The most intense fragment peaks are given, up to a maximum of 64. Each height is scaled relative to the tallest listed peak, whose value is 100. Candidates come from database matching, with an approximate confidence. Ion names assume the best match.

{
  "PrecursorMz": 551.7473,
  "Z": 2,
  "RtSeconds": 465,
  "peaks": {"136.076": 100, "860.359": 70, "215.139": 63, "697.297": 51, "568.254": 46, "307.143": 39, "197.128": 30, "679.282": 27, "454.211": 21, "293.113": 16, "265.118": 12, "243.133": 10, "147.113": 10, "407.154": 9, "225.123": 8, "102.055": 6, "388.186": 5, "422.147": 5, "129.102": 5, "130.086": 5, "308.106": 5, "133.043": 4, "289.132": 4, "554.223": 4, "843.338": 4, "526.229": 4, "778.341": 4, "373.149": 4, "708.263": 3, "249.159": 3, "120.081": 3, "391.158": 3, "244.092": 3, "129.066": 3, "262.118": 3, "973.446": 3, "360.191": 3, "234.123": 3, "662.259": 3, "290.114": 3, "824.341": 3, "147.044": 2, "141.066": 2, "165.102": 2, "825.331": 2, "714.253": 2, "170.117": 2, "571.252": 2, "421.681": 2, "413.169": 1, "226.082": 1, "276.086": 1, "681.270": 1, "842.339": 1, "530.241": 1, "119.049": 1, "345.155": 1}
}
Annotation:
147.113	y1 +K
307.143	y2 +C[Carbamidomethyl]
454.211	y3 +F
568.254	y4 +N
697.297	y5 +E
860.359	y6 +Y
973.446	y7 +L
243.133	b2 +EL
129.102	y1-H2O
130.086	y1-NH3
289.132	y2-H2O
290.114	y2-NH3
679.282	y5-H2O
843.338	y6-NH3
421.681	y6-H2O^2
225.123	b2-H2O
388.186	b3-H2O
778.341	b6-H2O
102.055	a1
215.139	a2
226.082	int EN-H2O
234.123	int NF-CO
244.092	int EN
262.118	int NF
265.118	int YE-CO
293.113	int YE
308.106	int FC[Carbamidomethyl]
373.149	int ENF-H2O
391.158	int ENF
407.154	int YEN
422.147	int NFC[Carbamidomethyl]
554.223	int YENF
120.081	imm F
133.043	imm C(cam)
136.076	imm Y
ID: ELYENFC[Carbamidomethyl]K (confidence 99%)
Mods: carbamidomethylation on C7; Molecular formula: C49H71N11O16S; Error: -0.0 ppm; Backbone bonds with an ion: 7 of 7; Residues the ladder does not order: none

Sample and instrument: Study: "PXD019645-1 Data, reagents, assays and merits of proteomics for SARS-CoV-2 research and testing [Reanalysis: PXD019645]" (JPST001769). Protein digestion was performed with trypsin. Analysis was carried out on Orbitrap Fusion Lumos.